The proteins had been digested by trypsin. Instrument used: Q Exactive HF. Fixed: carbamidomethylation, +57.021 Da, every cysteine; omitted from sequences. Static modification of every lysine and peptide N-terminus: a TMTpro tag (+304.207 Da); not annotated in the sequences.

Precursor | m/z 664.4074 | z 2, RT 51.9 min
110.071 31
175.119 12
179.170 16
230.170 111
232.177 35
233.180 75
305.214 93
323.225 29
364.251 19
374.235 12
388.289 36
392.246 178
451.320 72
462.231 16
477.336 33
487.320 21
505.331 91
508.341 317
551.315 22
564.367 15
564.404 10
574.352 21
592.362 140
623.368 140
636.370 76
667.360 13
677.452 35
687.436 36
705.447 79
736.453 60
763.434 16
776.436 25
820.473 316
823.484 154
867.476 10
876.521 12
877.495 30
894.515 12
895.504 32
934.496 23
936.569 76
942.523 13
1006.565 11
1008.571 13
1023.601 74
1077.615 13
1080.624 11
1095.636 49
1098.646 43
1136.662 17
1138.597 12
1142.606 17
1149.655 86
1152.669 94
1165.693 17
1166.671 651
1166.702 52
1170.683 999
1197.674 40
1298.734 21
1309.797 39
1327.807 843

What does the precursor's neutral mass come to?
The calculation (m/z − 1.00728) × 2 returns 1326.800 Da.

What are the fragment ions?
451.32 -> y1 +K | 508.34 -> y2 +G | 623.37 -> y3 +D | 736.45 -> y4 +I | 823.48 -> y5 +S | 936.57 -> y6 +I | 392.25 -> b1 +S | 505.33 -> b2 +I | 592.36 -> b3 +S | 705.45 -> b4 +I | 820.47 -> b5 +D | 877.50 -> b6 +G | 487.32 -> b2-H2O | 574.35 -> b3-H2O | 687.44 -> b4-H2O | 364.25 -> a1 | 477.34 -> a2 | 564.37 -> a3 | 677.45 -> a4 | 1327.81 -> precursor | 305.21 -> tag ion

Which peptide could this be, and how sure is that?
SISIDGK, 0.99

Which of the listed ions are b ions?
b1, b2, b3, b4, b5 and b6.